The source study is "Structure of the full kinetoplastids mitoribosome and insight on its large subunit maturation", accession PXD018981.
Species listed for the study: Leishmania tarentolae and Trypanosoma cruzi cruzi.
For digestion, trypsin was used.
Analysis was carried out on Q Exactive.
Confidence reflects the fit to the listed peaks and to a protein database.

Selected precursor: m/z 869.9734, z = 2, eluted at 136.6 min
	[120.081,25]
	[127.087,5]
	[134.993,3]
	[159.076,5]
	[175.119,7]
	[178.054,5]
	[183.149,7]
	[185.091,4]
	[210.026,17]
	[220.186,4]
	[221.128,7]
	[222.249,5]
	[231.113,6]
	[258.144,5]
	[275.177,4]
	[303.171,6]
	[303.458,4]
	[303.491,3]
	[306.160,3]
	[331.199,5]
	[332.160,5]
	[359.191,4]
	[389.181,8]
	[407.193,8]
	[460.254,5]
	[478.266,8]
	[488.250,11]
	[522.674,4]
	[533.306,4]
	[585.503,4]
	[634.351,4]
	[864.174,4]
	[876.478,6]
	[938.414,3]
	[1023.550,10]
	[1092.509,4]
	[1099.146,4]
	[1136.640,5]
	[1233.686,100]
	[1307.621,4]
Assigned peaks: 175.119 -> y1; 533.306 -> y5; 634.351 -> y6; 876.478 -> y8; 1023.550 -> y9; 1136.640 -> y10; 1233.686 -> y11; 407.193 -> b4; 231.113 -> b2-18; 332.160 -> b3-18; 389.181 -> b4-18; 488.250 -> b5-18; 221.128 -> a2; 159.076 -> int. TG; 258.144 -> int. TGV; 359.191 -> int. TTGV; 120.081 -> imm(F)
Suggested sequence: FTTGVPLFEITALSSR - 99%
Formula: C80H127N19O24
Calculated monoisotopic mass: 1737.9301 Da
Error: +1.2 ppm
Protein's organism: Leishmania tarentolae
Precursor neutral mass: 1737.932 Da